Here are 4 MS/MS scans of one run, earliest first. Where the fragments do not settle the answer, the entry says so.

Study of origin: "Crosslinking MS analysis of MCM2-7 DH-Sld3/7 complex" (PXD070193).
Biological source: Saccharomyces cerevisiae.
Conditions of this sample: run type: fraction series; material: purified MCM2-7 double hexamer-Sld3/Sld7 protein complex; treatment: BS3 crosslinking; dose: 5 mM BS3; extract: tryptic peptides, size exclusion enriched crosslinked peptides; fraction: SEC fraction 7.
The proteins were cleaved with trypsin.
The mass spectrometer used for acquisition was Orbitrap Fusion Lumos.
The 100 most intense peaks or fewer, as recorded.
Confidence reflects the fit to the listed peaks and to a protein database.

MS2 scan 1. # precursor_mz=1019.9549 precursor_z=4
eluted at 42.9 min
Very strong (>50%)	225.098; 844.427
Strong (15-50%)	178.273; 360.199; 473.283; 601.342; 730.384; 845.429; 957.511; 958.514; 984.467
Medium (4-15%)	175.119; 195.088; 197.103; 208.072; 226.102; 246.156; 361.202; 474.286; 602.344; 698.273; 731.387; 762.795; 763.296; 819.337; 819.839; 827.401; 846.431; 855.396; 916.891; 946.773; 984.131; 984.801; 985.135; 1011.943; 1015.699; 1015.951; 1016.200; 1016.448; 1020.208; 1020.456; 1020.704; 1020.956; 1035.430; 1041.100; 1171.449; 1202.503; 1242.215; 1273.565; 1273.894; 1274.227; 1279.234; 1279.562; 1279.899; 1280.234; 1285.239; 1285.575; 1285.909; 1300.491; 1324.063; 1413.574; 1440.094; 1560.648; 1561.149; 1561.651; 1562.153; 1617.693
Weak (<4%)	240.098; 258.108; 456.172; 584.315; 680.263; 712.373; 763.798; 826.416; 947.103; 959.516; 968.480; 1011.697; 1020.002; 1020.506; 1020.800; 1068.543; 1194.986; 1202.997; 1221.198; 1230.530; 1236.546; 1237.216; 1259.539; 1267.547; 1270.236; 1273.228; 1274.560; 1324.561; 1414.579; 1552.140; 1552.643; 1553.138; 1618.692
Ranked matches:
1) SHPENDEDREGEELKNNGESAIEQGEDE[Dehydrated]INEQLNAR 0.15
2) SHPENDEDREGEELKNNGESAIEQGED[Dehydrated]EINEQLNAR 0.05
3) SHPENDEDREGEELKNNGES[Dehydrated]AIEQGEDEINEQLNAR 0.05
Too few site-determining ions to place the modification firmly.
Peak labels, assuming the first: 844.427 (y7); 225.098 (b2); 845.429 (y7 isotope); 957.511 (y8); 601.342 (y5); 360.199 (y3); 730.384 (y6); 473.283 (y4); 958.514 (y8 isotope); 246.156 (y2); 819.839 (b14++ isotope); 819.337 (b14++); 197.103 (a2); 1016.448 (precursor-NH3++++ 3rd isotope); 827.401 (y7-NH3); 846.431 (y7 2nd isotope); 226.102 (b2 isotope); 762.795 (b13++); 1561.651 (b28++ 2nd isotope); 731.387 (y6 isotope); 175.119 (y1); 763.296 (b13++ isotope); 1016.200 (precursor-NH3++++ 2nd isotope); 1015.951 (precursor-NH3++++ isotope); 1561.149 (b28++ isotope); 602.344 (y5 isotope); 1562.153 (b28++ 3rd isotope); 698.273 (b12++); 474.286 (y4 isotope); 1560.648 (b28++); 1015.699 (precursor-NH3++++); 361.202 (y3 isotope); 1068.543 (y9); 240.098 (internal EQ-H2O); 1552.140 (b28-NH3++); 1553.138 (b28-NH3++ 2nd isotope); 258.108 (internal EQ); 456.172 (internal PEND); 1552.643 (b28-NH3++ isotope); 680.263 (b6); 959.516 (y8 2nd isotope); 763.798 (b13++ 2nd isotope); 712.373 (y6-H2O); 826.416 (y7-H2O); 584.315 (y5-NH3)

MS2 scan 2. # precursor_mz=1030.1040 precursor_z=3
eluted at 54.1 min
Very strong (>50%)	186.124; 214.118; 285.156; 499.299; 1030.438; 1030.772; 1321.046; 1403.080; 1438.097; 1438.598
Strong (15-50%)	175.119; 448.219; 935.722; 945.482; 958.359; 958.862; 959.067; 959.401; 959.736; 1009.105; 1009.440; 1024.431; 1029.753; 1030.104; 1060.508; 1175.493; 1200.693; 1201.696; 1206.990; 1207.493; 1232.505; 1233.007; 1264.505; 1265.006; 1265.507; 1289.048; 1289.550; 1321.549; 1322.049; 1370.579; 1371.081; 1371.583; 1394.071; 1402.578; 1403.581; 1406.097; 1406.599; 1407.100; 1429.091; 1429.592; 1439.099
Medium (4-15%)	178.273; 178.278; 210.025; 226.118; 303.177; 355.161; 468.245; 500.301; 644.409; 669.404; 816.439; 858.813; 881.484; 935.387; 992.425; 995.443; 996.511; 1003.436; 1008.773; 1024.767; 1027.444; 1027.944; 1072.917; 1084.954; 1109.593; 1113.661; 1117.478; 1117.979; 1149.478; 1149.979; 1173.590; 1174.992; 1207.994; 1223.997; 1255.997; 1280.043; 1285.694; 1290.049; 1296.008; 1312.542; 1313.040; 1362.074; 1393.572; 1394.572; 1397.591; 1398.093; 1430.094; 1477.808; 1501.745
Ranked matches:
1) NVAYIDDEDEEQEGAAQLDEM[Oxidation]GLPVQR with a calcium ion in place of two protons (+37.947 Da) (unlocalised) 0.90
Peak labels: 186.124 (a2); 1438.598 (y25++ isotope); 1030.438 (precursor+++ isotope); 214.118 (b2); 1438.097 (y25++); 499.299 (y4); 285.156 (b3); 1403.080 (y24++ isotope); 1030.772 (precursor+++ 2nd isotope); 1321.046 (y23++); 1030.104 (precursor+++); 1321.549 (y23++ isotope); 1439.099 (y25++ 2nd isotope); 1402.578 (y24++); 1265.006 (y22++ isotope); 1264.505 (y22++); 1406.599 (y25-CH4SO++ isotope); 1406.097 (y25-CH4SO++); 1322.049 (y23++ 2nd isotope); 1289.550 (y23-CH4SO++ isotope); 1403.581 (y24++ 2nd isotope); 1265.507 (y22++ 2nd isotope); 1370.579 (y24-CH4SO++); 1207.493 (y21++ isotope); 945.482 (y8); 1371.081 (y24-CH4SO++ isotope); 959.401 (y25+++ isotope); 1407.100 (y25-CH4SO++ 2nd isotope); 175.119 (y1); 1206.990 (y21++); 1233.007 (y22-CH4SO++ isotope); 1009.105 (precursor-CH4SO+++ isotope); 1232.505 (y22-CH4SO++); 448.219 (b4); 1289.048 (y23-CH4SO++); 959.067 (y25+++); 1175.493 (y21-CH4SO++ isotope); 1429.091 (y25-H2O++); 1429.592 (y25-H2O++ isotope); 1371.583 (y24-CH4SO++ 2nd isotope); 935.722 (y24+++ isotope); 1394.071 (y24-H2O++ isotope); 1009.440 (precursor-CH4SO+++ 2nd isotope); 1060.508 (y9); 959.736 (y25+++ 2nd isotope); 1024.431 (precursor-NH3+++); 1290.049 (y23-CH4SO++ 2nd isotope); 1117.478 (y20-CH4SO++); 669.404 (y6); 881.484 (y8-CH4SO); 1149.478 (y20++); 935.387 (y24+++); 1024.767 (precursor-NH3+++ isotope); 996.511 (y9-CH4SO); 1027.944 (y18++ isotope); 1149.979 (y20++ isotope); 1174.992 (y21-CH4SO++); 1207.994 (y21++ 2nd isotope); 1109.593 (y10-CH4SO); 500.301 (y4 isotope); 1394.572 (y24-H2O++ 2nd isotope); 1117.979 (y20-CH4SO++ isotope); 816.439 (y7); 1027.444 (y18++); 1008.773 (precursor-CH4SO+++); 1393.572 (y24-H2O++); 1430.094 (y25-H2O++ 2nd isotope); 1173.590 (y10); 1084.954 (y19++); 995.443 (y18-CH4SO++); 303.177 (y2)

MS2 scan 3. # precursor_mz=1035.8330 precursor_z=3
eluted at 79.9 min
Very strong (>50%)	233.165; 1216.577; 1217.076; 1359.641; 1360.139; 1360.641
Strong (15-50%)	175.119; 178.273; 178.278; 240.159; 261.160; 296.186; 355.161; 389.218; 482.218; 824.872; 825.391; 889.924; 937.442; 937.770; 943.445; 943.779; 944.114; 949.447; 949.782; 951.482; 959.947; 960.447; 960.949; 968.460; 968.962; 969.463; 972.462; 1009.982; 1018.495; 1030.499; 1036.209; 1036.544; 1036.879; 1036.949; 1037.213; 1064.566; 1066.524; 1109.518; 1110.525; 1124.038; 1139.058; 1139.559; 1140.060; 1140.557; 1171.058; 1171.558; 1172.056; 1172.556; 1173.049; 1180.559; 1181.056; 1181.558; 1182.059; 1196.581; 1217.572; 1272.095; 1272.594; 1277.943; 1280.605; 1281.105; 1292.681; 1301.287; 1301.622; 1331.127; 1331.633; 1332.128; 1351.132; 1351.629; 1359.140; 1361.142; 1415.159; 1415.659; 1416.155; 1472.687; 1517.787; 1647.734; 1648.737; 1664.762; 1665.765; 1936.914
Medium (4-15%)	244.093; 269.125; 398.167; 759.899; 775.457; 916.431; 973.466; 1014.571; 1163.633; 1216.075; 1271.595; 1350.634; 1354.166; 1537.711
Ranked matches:
1) FLQGTQAD[Dehydrated]DLVSAIQQNANHFTELFC[Carbamidomethyl]R 0.45
2) FLQGTQADD[Dehydrated]LVSAIQQNANHFTELFC[Carbamidomethyl]R 0.45
Too few site-determining ions to place the modification firmly.
Peak labels, assuming the first: 233.165 (a2); 968.962 (y16++ isotope); 1351.132 (y24-NH3++ isotope); 1172.056 (y20-H2O++ isotope); 1171.558 (y20-H2O++); 1181.056 (y20++ isotope); 968.460 (y16++); 261.160 (b2); 1181.558 (y20++ 2nd isotope); 969.463 (y16++ 2nd isotope); 960.447 (y16-NH3++ isotope); 1272.095 (y22-NH3++ isotope); 175.119 (y1); 389.218 (b3); 1172.556 (y20-H2O++ 2nd isotope); 1272.594 (y22-NH3++ 2nd isotope); 825.391 (y6); 1351.629 (y24-NH3++ 2nd isotope); 1665.765 (y13 isotope); 1359.140 (y24++); 1109.518 (y8); 972.462 (y7); 959.947 (y16-NH3++); 1647.734 (y13-NH3); 1182.059 (y20++ 3rd isotope); 960.949 (y16-NH3++ 2nd isotope); 1664.762 (y13); 482.218 (y3); 1648.737 (y13-NH3 isotope); 1180.559 (y20++); 1173.049 (y20-H2O++ 3rd isotope); 1110.525 (y8 isotope); 973.466 (y7 isotope); 916.431 (y15-NH3++); 398.167 (internal TQAD[Dehydrated]); 1350.634 (y24-NH3++); 1216.075 (y21++); 1271.595 (y22-NH3++)

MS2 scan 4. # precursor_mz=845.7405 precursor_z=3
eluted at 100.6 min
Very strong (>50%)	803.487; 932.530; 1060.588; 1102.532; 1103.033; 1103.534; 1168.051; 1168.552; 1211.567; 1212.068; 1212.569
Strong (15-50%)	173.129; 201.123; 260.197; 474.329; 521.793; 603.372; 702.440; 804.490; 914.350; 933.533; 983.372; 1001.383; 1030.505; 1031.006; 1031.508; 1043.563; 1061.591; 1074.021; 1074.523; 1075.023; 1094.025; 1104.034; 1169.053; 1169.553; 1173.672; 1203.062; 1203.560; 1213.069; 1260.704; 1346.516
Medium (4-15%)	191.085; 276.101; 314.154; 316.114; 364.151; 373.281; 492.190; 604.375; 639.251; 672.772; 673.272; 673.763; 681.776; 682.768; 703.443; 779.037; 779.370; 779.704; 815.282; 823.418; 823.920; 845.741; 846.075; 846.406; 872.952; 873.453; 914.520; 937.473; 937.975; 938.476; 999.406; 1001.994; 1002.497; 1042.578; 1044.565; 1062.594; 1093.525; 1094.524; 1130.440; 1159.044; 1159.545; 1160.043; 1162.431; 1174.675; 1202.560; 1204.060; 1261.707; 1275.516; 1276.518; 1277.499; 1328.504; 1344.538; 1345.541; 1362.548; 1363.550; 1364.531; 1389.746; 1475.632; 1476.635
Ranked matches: none found